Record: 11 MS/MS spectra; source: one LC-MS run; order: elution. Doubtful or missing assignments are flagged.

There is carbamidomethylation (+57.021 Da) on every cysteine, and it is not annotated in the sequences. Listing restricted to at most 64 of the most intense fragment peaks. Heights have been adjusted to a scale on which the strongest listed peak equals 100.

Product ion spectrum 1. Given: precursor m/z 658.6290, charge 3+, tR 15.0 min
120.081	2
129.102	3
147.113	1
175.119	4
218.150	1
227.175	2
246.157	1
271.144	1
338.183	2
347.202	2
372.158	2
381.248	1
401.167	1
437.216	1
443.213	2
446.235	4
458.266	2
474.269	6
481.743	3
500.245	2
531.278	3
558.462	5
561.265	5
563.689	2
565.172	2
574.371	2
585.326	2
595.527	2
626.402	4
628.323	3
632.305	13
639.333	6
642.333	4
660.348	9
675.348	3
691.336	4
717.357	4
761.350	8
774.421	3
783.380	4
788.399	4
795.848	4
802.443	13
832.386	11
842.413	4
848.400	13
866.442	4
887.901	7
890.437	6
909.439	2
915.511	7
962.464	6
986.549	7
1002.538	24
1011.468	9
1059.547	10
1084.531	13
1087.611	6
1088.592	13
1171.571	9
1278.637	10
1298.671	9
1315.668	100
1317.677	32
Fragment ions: 175.119 [y1]; 446.235 [y4]; 561.265 [y5]; 632.305 [y6]; 761.350 [y7]; 832.386 [y8]; 795.848 [y15++]; 437.216 [b6-H2O]
Leading candidate: TGGPAAAEQTEEAEADAAER
Estimated probability: 90%
Other candidates: none close

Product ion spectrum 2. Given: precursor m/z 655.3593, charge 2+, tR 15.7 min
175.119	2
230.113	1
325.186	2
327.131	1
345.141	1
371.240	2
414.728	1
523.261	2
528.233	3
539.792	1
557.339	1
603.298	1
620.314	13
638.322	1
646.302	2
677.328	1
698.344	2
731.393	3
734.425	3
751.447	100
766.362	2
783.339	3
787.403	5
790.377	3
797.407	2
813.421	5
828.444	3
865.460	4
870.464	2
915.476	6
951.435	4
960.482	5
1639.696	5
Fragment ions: 175.119 [y1]; 371.240 [y3]; 557.339 [y5]; 751.447 [y7]; 734.425 [y7-NH3]; 325.186 [b3-H2O]; 638.322 [b6-H2O]; 230.113 [int TQ]; 327.131 [int QTD-H2O]; 345.141 [int QTD]
Leading candidate: LTQTDPPSVPVR
Estimated probability: 90%
Other candidates: none close
Further peaks fit a co-eluting peptide: MKEHEGAPAVSPAELEAAK/3 at m/z 655.66, with 731.393 [y7]; 828.444 [y8]; 915.476 [y9]; 951.435 [b9]

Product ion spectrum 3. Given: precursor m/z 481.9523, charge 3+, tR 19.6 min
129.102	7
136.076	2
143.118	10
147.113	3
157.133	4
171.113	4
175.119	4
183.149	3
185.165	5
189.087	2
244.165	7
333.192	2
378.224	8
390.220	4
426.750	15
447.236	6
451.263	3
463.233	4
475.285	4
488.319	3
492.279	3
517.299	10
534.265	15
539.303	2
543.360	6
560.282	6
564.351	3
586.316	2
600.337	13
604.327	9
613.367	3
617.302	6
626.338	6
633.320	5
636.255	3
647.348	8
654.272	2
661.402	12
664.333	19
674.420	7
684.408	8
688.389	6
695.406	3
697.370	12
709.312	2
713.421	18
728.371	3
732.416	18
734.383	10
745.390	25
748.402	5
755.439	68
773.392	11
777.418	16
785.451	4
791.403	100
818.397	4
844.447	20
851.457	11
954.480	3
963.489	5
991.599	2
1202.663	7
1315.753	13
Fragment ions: 147.113 [y1]; 475.285 [y4]; 604.327 [y5]; 732.416 [y6]; 1202.663 [y10]; 1315.753 [y11]; 129.102 [y1-H2O]; 586.316 [y5-H2O]; 695.406 [b6-NH3]
Leading candidate: KLVEELKELQSK
Estimated probability: 90%
Other candidates: none close
Further peaks fit a co-eluting peptide: AVGSLSGGWK/2 at m/z 481.26, with 171.113 [b2]; 333.192 [y2]; 447.236 [y4]; 534.265 [y5]; 647.348 [y6]; 734.383 [y7]; 791.403 [y8]

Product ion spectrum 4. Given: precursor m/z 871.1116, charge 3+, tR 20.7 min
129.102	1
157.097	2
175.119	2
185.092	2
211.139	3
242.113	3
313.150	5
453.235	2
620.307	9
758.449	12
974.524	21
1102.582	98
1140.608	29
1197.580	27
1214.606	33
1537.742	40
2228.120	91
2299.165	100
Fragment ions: 175.119 [y1]; 758.449 [y8]; 974.524 [y10]; 1102.582 [y12]; 2228.120 [y25]; 2299.165 [y26]; 185.092 [b2]; 242.113 [b3]; 313.150 [b4]; 620.307 [b15++]; 157.097 [a2]
Leading candidate: SPGAASTSGRPAGAAAAQGASETAAAAVVR
Estimated probability: 90%
Other candidates: none close

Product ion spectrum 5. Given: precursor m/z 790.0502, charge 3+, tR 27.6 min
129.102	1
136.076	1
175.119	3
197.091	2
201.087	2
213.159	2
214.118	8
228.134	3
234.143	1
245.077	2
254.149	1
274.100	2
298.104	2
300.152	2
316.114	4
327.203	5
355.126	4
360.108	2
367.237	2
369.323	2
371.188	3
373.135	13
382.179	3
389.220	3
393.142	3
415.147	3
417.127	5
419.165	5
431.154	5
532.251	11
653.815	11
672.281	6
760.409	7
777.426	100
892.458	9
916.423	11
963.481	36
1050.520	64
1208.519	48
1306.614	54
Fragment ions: 234.143 [y2]; 1306.614 [y12]; 653.815 [y12++]; 214.118 [b2]; 327.203 [b3]; 129.102 [y1-H2O]; 532.251 [y10-NH3++]; 197.091 [b2-NH3]; 393.142 [int NYD]; 672.281 [int PESDDK]; 136.076 [imm. Y]
Leading candidate: VNIVINYDMPESDDKSKGESK
Estimated probability: 60%
Other candidates: none close

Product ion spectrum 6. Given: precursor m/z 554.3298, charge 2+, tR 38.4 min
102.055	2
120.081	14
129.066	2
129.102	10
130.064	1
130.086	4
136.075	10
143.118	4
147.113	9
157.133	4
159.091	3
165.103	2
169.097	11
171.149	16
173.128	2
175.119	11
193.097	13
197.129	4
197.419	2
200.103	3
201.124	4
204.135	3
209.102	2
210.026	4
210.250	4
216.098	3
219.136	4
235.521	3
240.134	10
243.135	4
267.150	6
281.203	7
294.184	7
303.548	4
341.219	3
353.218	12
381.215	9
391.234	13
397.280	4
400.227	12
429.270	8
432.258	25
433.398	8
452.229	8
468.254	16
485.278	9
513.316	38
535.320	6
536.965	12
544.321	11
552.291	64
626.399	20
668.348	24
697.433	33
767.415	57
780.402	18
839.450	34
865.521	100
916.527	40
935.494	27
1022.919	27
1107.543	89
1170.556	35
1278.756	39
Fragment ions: 175.119 [y1]; 400.227 [y4]; 513.316 [y5]; 626.399 [y6]; 697.433 [y7]; 865.521 [y9]; 243.135 [b2]; 240.134 [int PAA]; 353.218 [int PAAL]; 102.055 [imm. E]
Leading candidate: LEPAALLAPGR
Estimated probability: 99%
Other candidates: none close

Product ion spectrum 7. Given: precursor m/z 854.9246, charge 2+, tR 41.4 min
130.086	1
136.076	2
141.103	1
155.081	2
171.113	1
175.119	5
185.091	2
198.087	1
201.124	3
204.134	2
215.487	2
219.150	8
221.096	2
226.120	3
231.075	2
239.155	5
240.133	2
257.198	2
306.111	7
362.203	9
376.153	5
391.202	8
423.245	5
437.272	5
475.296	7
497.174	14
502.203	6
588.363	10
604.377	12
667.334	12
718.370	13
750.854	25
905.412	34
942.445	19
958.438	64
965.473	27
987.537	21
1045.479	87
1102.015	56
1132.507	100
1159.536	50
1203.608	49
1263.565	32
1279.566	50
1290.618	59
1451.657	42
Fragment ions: 204.134 [y2]; 362.203 [y4]; 475.296 [y5]; 588.363 [y6]; 987.537 [y10]; 1203.608 [y12]; 306.111 [b3]; 130.086 [y1-NH3]; 185.091 [b2-CH4SO]; 231.075 [b2-H2O]; 221.096 [a2]
Leading candidate: M(+15.99)TGISDTEAAQLIASGK
Estimated probability: 90%
Other candidates: none close

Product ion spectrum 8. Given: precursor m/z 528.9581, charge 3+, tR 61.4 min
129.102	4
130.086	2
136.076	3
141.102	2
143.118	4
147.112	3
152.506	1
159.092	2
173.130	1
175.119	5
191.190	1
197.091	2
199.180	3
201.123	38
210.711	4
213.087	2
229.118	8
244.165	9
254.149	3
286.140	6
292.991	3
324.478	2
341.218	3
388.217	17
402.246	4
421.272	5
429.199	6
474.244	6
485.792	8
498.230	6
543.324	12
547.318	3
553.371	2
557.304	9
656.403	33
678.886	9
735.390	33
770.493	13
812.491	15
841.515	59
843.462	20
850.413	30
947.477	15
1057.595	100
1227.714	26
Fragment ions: 147.112 [y1]; 388.217 [y4]; 770.493 [y7]; 841.515 [y8]; 421.272 [y8++]; 485.792 [y9++]; 1057.595 [y10]; 1227.714 [y12]; 678.886 [y13++]; 229.118 [b2]; 129.102 [y1-H2O]; 130.086 [y1-NH3]; 201.123 [a2]
Leading candidate: DLEGISEALRIPGSK
Estimated probability: 99%
Other candidates: none close

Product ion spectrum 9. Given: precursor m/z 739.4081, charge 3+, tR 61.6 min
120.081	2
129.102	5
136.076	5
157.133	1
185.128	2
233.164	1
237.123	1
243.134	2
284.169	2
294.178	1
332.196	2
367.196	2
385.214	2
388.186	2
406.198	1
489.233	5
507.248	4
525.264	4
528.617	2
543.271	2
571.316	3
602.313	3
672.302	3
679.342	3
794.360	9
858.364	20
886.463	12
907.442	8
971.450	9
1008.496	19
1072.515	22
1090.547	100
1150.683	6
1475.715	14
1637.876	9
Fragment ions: 284.169 [y2]; 385.214 [y3]; 571.316 [y5]; 886.463 [y17++]; 185.128 [b2]; 332.196 [b3]; 129.102 [y1-H2O]; 1150.683 [y11-CH4SO]; 157.133 [a2]; 120.081 [imm. F]
Leading candidate: IAFLDGNTAVM(+15.99)LGKVVSVTHK
Estimated probability: 90%
Other candidates: none close

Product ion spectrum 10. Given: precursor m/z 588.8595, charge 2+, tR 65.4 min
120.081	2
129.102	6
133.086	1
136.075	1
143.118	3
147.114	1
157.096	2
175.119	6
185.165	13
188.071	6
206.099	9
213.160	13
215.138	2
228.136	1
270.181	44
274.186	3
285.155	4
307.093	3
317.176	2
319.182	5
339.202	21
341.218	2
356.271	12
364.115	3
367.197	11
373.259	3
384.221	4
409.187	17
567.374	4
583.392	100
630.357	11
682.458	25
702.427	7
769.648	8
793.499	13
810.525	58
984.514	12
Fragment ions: 175.119 [y1]; 274.186 [y2]; 373.259 [y3]; 583.392 [y5]; 682.458 [y6]; 810.525 [y7]; 367.197 [b4]; 793.499 [y7-NH3]; 339.202 [a4]; 129.102 [int VG-CO]; 157.096 [int VG]; 185.165 [int LV-CO]; 213.160 [int LV]; 228.136 [int VQ]; 285.155 [int GVQ]; 384.221 [int VGVQ]
Leading candidate: (-17.03)-QVGVQVPLVVR
Estimated probability: 99%
Other candidates: none close

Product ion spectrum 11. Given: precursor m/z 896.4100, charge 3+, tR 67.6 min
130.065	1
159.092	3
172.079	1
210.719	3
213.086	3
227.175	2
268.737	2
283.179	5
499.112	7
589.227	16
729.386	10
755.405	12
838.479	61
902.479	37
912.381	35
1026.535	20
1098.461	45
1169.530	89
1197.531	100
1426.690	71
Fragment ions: 902.479 [y8]; 912.381 [b8]; 1098.461 [b9]; 1197.531 [b10]; 838.479 [y8-CH4SO]; 1426.690 [y13-CH4SO]; 1169.530 [a10]; 213.086 [int PD]; 589.227 [int PDNFD]; 159.092 [imm. W]
Leading candidate: DRPNANDEWVPDNFDPAAVELM(+15.99)R
Estimated probability: 60%
Other candidates: none close

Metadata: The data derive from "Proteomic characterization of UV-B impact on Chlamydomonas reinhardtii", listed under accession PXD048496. Derived from Chlamydomonas reinhardtii. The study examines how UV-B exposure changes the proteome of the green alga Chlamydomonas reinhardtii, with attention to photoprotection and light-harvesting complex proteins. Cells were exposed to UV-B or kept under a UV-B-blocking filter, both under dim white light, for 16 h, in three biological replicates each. Sample conditions: material: cells, membrane-enriched pellet; treatment: control (UV-B blocked); time: 16 h; medium: High Salt Medium. Digestion protease: trypsin. Spectra were acquired on Q Exactive HF.